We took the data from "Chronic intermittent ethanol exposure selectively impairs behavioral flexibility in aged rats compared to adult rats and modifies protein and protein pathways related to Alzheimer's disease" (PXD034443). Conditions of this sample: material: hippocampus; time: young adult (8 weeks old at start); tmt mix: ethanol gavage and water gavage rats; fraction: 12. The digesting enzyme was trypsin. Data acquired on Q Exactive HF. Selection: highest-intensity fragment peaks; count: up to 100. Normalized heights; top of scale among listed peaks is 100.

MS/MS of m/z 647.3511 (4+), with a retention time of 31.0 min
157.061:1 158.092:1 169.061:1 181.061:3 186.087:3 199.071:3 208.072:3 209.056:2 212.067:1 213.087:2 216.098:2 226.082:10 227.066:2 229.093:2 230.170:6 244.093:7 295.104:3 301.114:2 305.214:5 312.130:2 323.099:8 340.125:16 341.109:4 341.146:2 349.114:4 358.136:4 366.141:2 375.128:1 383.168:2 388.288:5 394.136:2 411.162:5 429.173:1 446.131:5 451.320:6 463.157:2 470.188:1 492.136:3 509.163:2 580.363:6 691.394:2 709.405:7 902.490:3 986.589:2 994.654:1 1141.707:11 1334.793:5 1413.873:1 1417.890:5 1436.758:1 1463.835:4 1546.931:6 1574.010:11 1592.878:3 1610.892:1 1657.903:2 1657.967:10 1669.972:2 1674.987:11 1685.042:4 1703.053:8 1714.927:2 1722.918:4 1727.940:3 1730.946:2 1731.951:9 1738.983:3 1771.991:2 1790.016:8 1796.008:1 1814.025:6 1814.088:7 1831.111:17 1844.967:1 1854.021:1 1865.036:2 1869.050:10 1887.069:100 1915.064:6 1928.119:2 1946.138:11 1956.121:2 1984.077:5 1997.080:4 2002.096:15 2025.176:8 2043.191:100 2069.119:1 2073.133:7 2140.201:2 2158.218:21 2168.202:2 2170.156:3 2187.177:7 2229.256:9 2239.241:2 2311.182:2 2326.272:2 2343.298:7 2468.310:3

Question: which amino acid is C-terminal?
Residue: lysine (K).

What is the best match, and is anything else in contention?
ENNADPDQEK(+304.21)K(+304.21)EEK(+304.21) - 99%

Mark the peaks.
{"158.092": "internal NA-CO", "186.087": "internal NA", "213.087": "internal DP", "216.098": "a2", "226.082": "b2-H2O", "227.066": "b2-NH3", "229.093": "internal NN", "244.093": "b2", "301.114": "internal NAD", "305.214": "cleaved tag", "340.125": "b3-H2O", "341.109": "b3-NH3", "341.146": "internal PDQ", "358.136": "b3", "411.162": "b4-H2O", "429.173": "b4", "451.320": "y1", "470.188": "internal PDQE", "580.363": "y2", "691.394": "y3-H2O", "709.405": "y3", "902.490": "internal PDQEK(+304.21)", "994.654": "internal EK(+304.21)K(+304.21)", "1141.707": "y4", "1334.793": "internal PDQEK(+304.21)K(+304.21)", "1574.010": "y5", "1685.042": "y6-H2O", "1703.053": "y6", "1814.088": "y7-NH3", "1831.111": "y7", "1928.119": "y8-H2O", "1946.138": "y8", "2025.176": "y9-H2O", "2043.191": "y9", "2140.201": "y10-H2O", "2158.218": "y10", "2229.256": "y11", "2326.272": "y12-NH3", "2343.298": "y12"}

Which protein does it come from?
Kinesin-like protein KIF21A (Kif21a, D3ZCG2), residues 576 to 589 (other genes whose proteins hold it: 1).

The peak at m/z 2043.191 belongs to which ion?
The peak at m/z 2043.191 comes from y9, that is, the last 9 residues (PDQEKKEEK), charge 1+.